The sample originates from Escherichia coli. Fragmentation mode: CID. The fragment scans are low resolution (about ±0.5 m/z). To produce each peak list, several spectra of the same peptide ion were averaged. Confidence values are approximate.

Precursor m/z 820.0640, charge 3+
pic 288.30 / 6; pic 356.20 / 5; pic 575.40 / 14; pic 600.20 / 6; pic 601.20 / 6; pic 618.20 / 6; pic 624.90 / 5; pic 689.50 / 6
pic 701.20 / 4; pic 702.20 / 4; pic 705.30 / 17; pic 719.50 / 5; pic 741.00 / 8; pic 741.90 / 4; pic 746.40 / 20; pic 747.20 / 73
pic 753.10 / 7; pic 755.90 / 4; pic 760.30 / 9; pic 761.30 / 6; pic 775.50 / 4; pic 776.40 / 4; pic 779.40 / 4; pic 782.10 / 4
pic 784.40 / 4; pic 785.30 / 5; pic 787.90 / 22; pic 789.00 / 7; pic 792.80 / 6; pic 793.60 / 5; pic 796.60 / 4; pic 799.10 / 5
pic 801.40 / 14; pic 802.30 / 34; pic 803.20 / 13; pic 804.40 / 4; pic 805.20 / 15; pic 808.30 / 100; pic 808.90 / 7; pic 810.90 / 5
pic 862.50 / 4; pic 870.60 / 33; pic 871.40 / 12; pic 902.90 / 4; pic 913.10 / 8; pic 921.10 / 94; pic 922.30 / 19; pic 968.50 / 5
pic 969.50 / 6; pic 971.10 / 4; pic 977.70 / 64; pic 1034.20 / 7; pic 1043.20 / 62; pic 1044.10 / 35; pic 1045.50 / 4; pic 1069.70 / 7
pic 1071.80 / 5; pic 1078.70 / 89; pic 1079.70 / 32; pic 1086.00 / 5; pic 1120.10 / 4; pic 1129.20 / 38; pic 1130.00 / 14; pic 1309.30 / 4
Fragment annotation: 288.30: y2, 760.30: y6, 575.40: y9 2+, 624.90: y10 2+, 689.50: y11 2+, 746.40: y12 2+, 870.60: y14 2+, 921.10: y15 2+, 977.70: y16 2+, 1043.20: y17 2+, 1078.70: y18 2+, 1129.20: y19 2+, 618.20: b6, 1086.00: b19 2+, 356.20: b4-H2O, 600.20: b6-H2O, 802.30: b8-H2O, 803.20: b8-H2O 13C
Candidate peptides: {"NSTAMLTTFNEVNM[+15.9949]KPIM[+15.9949]DLR": 0.99}
Mods: oxidation on M14 and oxidation on M18 | Elemental formula: C103H172N28O35S3 | Explained intensity: 49% | Backbone bonds with an ion: 12 of 20 | Order taken from the database: N1-S2, T8-F9, N13-K15, P16-D19, L20-R21